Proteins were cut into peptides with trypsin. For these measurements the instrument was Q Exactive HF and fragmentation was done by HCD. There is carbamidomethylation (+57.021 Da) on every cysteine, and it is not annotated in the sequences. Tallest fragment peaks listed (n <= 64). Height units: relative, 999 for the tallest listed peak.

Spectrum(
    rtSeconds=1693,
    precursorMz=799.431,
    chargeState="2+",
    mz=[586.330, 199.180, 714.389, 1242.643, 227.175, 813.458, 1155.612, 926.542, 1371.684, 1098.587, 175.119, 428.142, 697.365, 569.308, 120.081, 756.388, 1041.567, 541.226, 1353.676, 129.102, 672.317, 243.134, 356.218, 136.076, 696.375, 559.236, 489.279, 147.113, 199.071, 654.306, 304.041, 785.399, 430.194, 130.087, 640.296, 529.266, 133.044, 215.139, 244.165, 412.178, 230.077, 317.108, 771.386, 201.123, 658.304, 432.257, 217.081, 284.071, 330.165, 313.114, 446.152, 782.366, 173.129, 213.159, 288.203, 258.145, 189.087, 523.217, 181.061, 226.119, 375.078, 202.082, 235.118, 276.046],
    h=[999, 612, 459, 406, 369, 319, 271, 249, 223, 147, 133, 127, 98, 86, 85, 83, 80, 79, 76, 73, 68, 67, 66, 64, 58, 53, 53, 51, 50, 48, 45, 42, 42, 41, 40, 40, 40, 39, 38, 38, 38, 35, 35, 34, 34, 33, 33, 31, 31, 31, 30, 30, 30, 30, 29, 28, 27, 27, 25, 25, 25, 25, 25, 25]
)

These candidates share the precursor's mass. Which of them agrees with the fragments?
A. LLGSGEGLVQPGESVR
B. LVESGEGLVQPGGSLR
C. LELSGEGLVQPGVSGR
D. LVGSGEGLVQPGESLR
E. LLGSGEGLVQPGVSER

The answer is B, LVESGEGLVQPGGSLR. Matched b and y fragment ions: 4 for A, 11 for B, 6 for C, 3 for D and 4 for E.

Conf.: 99%
Assigned peaks: int. SL-CO at 173.13, y1 at 175.12, int. ES-CO at 189.09, int. ES-H2O at 199.07, int. SL at 201.12, int. GGS at 202.08, b2 at 213.16, int. ES at 217.08, int. QP at 226.12, int. GSL at 258.15, y2 at 288.20, y4 at 432.26, y5 at 489.28, y6-NH3 at 569.31, y6 at 586.33, b7-H2O at 654.31, b7 at 672.32, y7-H2O at 696.38, y7-NH3 at 697.37, y7 at 714.39, b8 at 785.40, y8 at 813.46, y9 at 926.54